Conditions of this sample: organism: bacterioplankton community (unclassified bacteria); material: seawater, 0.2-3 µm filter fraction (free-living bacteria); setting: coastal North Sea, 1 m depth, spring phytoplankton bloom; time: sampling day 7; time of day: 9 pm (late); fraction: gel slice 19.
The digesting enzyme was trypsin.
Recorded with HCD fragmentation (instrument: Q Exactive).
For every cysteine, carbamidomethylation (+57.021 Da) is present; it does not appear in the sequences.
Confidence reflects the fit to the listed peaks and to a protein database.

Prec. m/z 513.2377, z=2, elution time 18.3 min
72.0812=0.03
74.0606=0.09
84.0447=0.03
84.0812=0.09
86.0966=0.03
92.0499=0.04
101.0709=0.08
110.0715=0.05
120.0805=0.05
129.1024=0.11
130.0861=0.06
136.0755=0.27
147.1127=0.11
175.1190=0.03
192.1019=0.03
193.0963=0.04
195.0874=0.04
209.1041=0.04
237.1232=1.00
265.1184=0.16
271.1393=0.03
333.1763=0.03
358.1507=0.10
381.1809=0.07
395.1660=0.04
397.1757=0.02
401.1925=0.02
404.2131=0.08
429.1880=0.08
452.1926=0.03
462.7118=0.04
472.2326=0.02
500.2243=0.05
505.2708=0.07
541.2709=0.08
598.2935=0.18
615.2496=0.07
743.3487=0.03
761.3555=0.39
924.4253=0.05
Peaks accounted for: 147.11 -> y1; 333.18 -> y3; 404.21 -> y4; 541.27 -> y5; 271.14 -> y5^2; 598.29 -> y6; 761.36 -> y7; 381.18 -> y7^2; 924.43 -> y8; 462.71 -> y8^2; 265.12 -> b2; 129.10 -> y1-H2O; 130.09 -> y1-NH3; 743.35 -> y7-H2O; 74.06 -> a1; 237.12 -> a2; 195.09 -> int(GH); 209.10 -> int(HA); 358.15 -> int(YGH); 395.17 -> int(HAAD); 429.19 -> int(YGHA); 84.08 -> imm K-NH3; 110.07 -> imm H; 136.08 -> imm Y
Top candidate: TYYGHAADK
Confidence: 99%
Next best: none found
Modifications: none | Chemical formula: C46H64N12O15 | Share of listed intensity explained: 83% | Cleavages seen: 7 of 8 | Neutral mass: 1024.461 Da | Residues the ladder does not order: A7-D8